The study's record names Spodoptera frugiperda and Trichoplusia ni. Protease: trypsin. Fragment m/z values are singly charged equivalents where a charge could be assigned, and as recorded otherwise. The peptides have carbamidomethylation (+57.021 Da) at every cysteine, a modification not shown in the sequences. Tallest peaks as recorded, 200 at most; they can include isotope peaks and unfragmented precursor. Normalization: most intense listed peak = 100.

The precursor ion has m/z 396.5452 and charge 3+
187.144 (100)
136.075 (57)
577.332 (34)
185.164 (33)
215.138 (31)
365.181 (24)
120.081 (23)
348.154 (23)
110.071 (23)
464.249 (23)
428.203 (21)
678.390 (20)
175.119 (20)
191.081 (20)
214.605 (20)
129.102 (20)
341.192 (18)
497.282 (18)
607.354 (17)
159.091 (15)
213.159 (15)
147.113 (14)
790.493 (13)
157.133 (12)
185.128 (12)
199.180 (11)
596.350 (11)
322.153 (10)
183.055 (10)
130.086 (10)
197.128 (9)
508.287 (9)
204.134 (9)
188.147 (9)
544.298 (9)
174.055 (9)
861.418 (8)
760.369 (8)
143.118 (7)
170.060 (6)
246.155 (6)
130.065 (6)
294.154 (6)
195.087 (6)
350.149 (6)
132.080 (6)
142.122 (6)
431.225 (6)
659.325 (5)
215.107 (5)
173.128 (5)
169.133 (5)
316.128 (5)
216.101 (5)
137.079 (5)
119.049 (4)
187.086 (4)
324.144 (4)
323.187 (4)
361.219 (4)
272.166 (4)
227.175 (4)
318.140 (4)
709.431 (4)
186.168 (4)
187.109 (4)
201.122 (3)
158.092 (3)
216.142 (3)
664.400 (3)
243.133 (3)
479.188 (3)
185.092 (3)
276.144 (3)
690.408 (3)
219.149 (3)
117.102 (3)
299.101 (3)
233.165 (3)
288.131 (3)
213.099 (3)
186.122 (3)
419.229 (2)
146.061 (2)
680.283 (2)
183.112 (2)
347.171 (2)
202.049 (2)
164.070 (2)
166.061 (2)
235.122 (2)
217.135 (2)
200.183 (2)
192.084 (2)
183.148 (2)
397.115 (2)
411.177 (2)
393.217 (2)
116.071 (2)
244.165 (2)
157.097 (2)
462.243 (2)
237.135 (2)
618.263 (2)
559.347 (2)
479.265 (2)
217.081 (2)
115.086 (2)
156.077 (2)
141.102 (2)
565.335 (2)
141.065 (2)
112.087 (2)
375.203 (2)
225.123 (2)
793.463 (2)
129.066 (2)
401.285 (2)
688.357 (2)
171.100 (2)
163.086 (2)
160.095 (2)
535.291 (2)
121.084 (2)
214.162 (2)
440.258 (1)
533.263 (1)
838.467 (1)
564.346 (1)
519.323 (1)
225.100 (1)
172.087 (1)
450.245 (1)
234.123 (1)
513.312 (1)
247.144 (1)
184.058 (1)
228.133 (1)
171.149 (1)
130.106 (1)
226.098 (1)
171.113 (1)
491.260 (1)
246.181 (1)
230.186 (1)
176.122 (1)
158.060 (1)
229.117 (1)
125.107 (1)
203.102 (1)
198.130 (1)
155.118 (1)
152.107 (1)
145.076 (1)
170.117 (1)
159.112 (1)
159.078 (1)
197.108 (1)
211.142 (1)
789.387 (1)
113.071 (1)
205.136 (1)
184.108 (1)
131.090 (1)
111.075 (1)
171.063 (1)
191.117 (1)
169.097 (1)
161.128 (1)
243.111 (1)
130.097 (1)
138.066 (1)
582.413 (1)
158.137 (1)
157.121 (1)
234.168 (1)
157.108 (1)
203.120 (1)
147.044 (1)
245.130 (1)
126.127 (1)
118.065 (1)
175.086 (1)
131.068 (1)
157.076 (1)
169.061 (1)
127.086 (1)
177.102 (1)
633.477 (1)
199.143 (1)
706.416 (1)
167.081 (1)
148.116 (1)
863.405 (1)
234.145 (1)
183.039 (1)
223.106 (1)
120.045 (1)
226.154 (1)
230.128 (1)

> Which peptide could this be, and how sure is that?
YWELVGVHGK
Reliability: 99%

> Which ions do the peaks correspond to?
[(110.071, "H immonium"), (111.075, "H immonium M+1"), (129.102, "y1-H2O"), (130.086, "y1-NH3"), (136.075, "Y immonium"), (137.079, "Y immonium M+1"), (147.113, "y1"), (148.116, "y1 M+1"), (159.091, "W immonium"), (160.095, "W immonium M+1"), (171.100, "y3 2+"), (186.122, "y2-H2O"), (187.109, "y2-NH3"), (204.134, "y2"), (205.136, "y2 M+1"), (294.154, "internal GVH"), (322.153, "a2"), (341.192, "y3"), (350.149, "b2"), (440.258, "y4"), (479.188, "b3"), (497.282, "y5"), (596.350, "y6"), (709.431, "y7")]

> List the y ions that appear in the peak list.
y1, y2, y3, y4, y5, y6 and y7.

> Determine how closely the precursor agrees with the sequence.
Calculated m/z: 396.5451; error: +0.2 ppm.

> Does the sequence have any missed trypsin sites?
Zero missed sites.

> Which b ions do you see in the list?
b2 and b3.